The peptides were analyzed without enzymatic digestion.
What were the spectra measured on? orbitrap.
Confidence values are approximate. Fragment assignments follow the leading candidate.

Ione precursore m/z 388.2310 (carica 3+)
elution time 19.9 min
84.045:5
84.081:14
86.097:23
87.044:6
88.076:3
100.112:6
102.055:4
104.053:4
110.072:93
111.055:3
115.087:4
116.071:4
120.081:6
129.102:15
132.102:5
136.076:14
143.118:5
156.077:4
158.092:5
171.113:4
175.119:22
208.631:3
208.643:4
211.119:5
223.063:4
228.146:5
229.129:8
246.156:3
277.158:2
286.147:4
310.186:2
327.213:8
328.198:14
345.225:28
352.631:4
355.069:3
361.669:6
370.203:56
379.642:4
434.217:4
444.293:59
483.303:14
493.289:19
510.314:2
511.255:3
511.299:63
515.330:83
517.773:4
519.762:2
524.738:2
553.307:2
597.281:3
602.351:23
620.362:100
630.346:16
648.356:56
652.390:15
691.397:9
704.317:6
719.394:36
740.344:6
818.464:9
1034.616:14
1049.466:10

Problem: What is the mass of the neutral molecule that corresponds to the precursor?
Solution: By the relation M = (m/z − 1.00728) × 3, M is 1161.671 Da.

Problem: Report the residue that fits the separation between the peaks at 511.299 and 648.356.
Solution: The interval measures 137.057 and matches histidine (H), residue mass 137.059.

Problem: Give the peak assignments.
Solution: 175.119 y1 +R, 246.156 y2 +A, 345.225 y3 +V, 444.293 y4 +V, 515.330 y5 +A, 652.390 y6 +H, 228.146 b2 +AR, 327.213 b3 +V, 511.299 b5 +PS, 648.356 b6 +H, 719.394 b7 +A, 818.464 b8 +V, 158.092 y1-NH3, 229.129 y2-NH3, 328.198 y3-NH3, 211.119 b2-NH3, 310.186 b3-NH3, 493.289 b5-H2O, 630.346 b6-H2O, 483.303 a5, 620.362 a6, 691.397 a7, 143.118 AV-CO internal, 171.113 AV internal, 110.072 H immonium

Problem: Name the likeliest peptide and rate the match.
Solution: ARVPSHAVVAR
Est. probability: 0.99

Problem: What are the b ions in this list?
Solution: b2, b3, b5, b6, b7 and b8.

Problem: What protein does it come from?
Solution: Lactotransferrin (LTF, P02788), residues 267 to 277.

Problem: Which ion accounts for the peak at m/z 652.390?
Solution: The m/z 652.390 peak is y6, meaning the last 6 residues (HAVVAR), charge 1+.